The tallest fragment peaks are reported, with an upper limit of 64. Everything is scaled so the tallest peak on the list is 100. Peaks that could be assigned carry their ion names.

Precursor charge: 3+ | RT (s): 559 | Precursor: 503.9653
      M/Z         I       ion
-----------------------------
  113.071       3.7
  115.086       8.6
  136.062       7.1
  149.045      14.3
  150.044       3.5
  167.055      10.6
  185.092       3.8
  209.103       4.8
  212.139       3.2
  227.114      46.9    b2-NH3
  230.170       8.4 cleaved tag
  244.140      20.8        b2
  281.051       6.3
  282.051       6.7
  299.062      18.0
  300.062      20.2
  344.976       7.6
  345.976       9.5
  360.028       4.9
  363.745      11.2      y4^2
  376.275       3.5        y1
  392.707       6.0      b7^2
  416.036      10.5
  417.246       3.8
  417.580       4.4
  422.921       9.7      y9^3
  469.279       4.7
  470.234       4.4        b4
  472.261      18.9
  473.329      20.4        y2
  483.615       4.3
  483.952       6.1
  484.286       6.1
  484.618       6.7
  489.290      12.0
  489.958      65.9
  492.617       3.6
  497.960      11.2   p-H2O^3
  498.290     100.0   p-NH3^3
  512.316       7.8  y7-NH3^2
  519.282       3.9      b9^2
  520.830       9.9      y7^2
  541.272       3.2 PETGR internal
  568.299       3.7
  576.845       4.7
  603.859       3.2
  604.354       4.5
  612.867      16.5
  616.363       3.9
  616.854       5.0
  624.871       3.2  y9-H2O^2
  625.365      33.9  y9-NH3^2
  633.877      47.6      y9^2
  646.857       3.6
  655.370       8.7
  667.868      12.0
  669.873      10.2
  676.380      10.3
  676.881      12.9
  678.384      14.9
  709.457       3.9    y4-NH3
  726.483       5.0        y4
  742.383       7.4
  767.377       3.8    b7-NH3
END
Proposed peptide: SRPETGRPRPK(tmt) (almost certain, 98%)
Modifications: a TMT 6/10/11-plex tag on K11
Chemical formula: C61[13C]4H113N22[15N]O18

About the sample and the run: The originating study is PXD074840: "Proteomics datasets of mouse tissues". The sample originates from Mus musculus. The sample: strain: C57BL/6N; sex: male and female mixed in TMT set. Cleavage enzyme: trypsin. Instrument: Orbitrap Exploris 240, HCD.